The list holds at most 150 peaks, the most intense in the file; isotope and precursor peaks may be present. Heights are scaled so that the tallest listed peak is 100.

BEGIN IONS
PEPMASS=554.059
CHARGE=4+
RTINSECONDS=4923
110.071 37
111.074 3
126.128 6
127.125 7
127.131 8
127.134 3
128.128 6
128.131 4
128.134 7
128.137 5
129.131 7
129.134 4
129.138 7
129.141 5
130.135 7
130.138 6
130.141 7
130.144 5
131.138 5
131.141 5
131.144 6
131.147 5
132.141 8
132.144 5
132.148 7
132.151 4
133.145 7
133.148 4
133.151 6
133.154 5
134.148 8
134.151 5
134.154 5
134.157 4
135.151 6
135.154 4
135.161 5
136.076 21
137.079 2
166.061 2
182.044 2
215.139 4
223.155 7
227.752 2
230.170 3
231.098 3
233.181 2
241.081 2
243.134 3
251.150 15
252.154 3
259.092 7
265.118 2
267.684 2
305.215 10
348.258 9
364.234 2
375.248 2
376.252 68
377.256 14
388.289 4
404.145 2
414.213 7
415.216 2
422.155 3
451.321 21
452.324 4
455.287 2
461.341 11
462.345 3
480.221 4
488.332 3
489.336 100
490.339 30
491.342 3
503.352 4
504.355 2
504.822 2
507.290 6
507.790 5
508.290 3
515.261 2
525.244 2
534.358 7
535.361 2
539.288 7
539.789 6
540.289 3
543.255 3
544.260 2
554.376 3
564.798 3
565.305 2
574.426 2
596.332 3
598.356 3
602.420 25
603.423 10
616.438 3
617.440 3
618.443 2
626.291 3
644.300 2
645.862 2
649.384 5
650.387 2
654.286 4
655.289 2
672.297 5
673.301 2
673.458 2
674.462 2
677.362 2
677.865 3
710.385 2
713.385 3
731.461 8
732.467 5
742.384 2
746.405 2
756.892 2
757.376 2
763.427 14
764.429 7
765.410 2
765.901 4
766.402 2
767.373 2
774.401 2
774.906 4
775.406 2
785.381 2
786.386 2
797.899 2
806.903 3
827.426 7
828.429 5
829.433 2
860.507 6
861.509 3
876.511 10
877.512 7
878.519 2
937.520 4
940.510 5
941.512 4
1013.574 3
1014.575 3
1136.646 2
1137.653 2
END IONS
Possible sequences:
1. (tmtpro)-AIIEEYLHLNDM(ox)K(tmtpro) (99%)
Chemical formula: C87[13C]14H163N19[15N]4O29S
Bond coverage: 11 of 12
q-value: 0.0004
Organism: Homo sapiens
Precursor neutral mass: 2212.207 Da
Ion assignments:
* 451.321 = y(1)
* 598.356 = y(2)
* 713.385 = y(3)
* 827.426 = y(4)
* 414.213 = y(4)^2+
* 940.510 = y(5)
* 539.288 = y(6)^2+
* 677.362 = y(8)^2+
* 376.252 = b(1)
* 489.336 = b(2)
* 602.420 = b(3)
* 731.461 = b(4)
* 860.507 = b(5)
* 1136.646 = b(7)
* 534.358 = y(2)-CH4SO
* 649.384 = y(3)-CH4SO
* 763.427 = y(4)-CH4SO
* 876.511 = y(5)-CH4SO
* 1013.574 = y(6)-CH4SO
* 507.290 = y(6)-CH4SO^2+
* 797.899 = y(10)-NH3^2+
* 348.258 = a(1)
* 461.341 = a(2)
* 574.426 = a(3)
* 215.139 = int. IE-CO
* 223.155 = int. LH-CO
* 231.098 = int. EE-CO
* 241.081 = int. EE-H2O
* 243.134 = int. IE
* 251.150 = int. LH
* 259.092 = int. EE
* 364.234 = int. LHL
* 404.145 = int. EEY-H2O
* 422.155 = int. EEY
* 480.221 = int. HLND
* 543.255 = int. EYLH
* 110.071 = Imm-H
* 136.076 = Imm-Y
* 305.215 = whole tag
* 126.128 = tag reporter
* 127.125 = tag reporter
* 127.131 = tag reporter
* 127.134 = tag reporter
* 128.128 = tag reporter
* 128.131 = tag reporter
* 128.134 = tag reporter
* 128.137 = tag reporter
* 129.131 = tag reporter
* 129.134 = tag reporter
* 129.138 = tag reporter
* 129.141 = tag reporter
* 130.135 = tag reporter
* 130.138 = tag reporter
* 130.141 = tag reporter
* 130.144 = tag reporter
* 131.138 = tag reporter
* 131.141 = tag reporter
* 131.144 = tag reporter
* 131.147 = tag reporter
* 132.141 = tag reporter
* 132.144 = tag reporter
* 132.148 = tag reporter
* 132.151 = tag reporter
* 133.145 = tag reporter
* 133.148 = tag reporter
* 133.151 = tag reporter
* 133.154 = tag reporter
* 134.148 = tag reporter
* 134.151 = tag reporter
* 134.154 = tag reporter
* 134.157 = tag reporter
* 135.151 = tag reporter
* 135.154 = tag reporter
* 135.161 = tag reporter
* 111.074 = Imm-H M+1
* 137.079 = Imm-Y M+1
* 252.154 = int. LH M+1
* 377.256 = b(1) M+1
* 452.324 = y(1) M+1
* 462.345 = a(2) M+1
* 490.339 = b(2) M+1
* 491.342 = b(2) M+2
* 507.790 = y(6)-CH4SO^2+ M+1
* 508.290 = y(6)-CH4SO^2+ M+2
* 535.361 = y(2)-CH4SO M+1
* 539.789 = y(6)^2+ M+1
* 540.289 = y(6)^2+ M+2
* 544.260 = int. EYLH M+1
* 603.423 = b(3) M+1
* 650.387 = y(3)-CH4SO M+1
* 677.865 = y(8)^2+ M+1
* 732.467 = b(4) M+1
* 764.429 = y(4)-CH4SO M+1
* 828.429 = y(4) M+1
* 829.433 = y(4) M+2
* 861.509 = b(5) M+1
* 877.512 = y(5)-CH4SO M+1
* 878.519 = y(5)-CH4SO M+2
* 941.512 = y(5) M+1
* 1014.575 = y(6)-CH4SO M+1
* 1137.653 = b(7) M+1

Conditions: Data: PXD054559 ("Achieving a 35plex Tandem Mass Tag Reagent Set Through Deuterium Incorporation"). The sample analysed here came from Homo sapiens. The sample: material: cells. Proteolytic enzyme: trypsin. Spectra were acquired by HCD fragmentation.